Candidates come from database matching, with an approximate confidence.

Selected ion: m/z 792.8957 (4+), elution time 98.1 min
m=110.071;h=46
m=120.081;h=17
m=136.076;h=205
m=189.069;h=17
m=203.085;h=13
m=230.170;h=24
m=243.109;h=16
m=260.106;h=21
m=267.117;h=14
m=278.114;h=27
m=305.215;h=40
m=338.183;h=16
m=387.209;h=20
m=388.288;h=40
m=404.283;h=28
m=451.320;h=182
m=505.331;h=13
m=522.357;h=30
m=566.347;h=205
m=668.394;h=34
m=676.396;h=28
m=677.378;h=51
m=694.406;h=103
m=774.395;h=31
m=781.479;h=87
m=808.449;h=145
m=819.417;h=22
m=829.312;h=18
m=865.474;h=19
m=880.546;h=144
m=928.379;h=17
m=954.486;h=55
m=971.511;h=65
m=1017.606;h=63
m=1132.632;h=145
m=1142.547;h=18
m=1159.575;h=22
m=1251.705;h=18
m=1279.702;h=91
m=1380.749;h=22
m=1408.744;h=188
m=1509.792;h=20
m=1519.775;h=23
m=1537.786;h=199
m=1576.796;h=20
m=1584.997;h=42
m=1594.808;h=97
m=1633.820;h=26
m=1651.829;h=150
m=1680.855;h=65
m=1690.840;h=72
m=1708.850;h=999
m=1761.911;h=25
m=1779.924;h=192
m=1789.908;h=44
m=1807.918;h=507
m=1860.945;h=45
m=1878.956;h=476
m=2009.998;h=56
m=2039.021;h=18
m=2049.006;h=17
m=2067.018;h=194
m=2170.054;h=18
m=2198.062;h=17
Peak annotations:
y1: 451.320
y2: 566.347
y3: 694.406
y4: 808.449
y5: 971.511
y7: 1159.575
b1: 404.283
b2: 505.331
b3: 668.394
b4: 781.479
b5: 880.546
b6: 1017.606
b7: 1132.632
b8: 1279.702
b9: 1408.744
b10: 1537.786
b11: 1594.808
b12: 1651.829
b13: 1708.850
b14: 1807.918
b15: 1878.956
b16: 2009.998
b17: 2067.018
b18: 2198.062
y3-H2O: 676.396
y3-NH3: 677.378
y5-NH3: 954.486
y7-NH3: 1142.547
b10-H2O: 1519.775
b11-H2O: 1576.796
b12-H2O: 1633.820
b13-H2O: 1690.840
b14-H2O: 1789.908
b15-H2O: 1860.945
b17-H2O: 2049.006
a8: 1251.705
a9: 1380.749
a10: 1509.792
a13: 1680.855
a14: 1779.924
a17: 2039.021
a18: 2170.054
internal MG: 189.069
internal AM: 203.085
internal NQ: 243.109
internal AMG: 260.106
internal YN: 278.114
imm H: 110.071
imm F: 120.081
imm Y: 136.076
cleaved tag: 305.215
Ranked matches: {"[+304.2071]-VTYLVHDFEEGGGVAMGMYNQDK[+304.2071]": "99%"}
Modifications: a TMTpro tag on the N-terminus and a TMTpro tag on K23
Elemental formula: C128[13C]14H216N30[15N]4O43S2
Calculated monoisotopic mass: 3167.5553 Da
Intensity explained: 94%
Neutral mass: 3167.554 Da
Order not fixed by the main ion series: none

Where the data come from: The biological material was derived from Rattus norvegicus. Recorded for this sample: material: hippocampus; time: young adult (8 weeks old at start); tmt mix: ethanol gavage and water gavage rats; fraction: 1. Peptides were produced with trypsin as the protease. Which instrument? Q Exactive HF.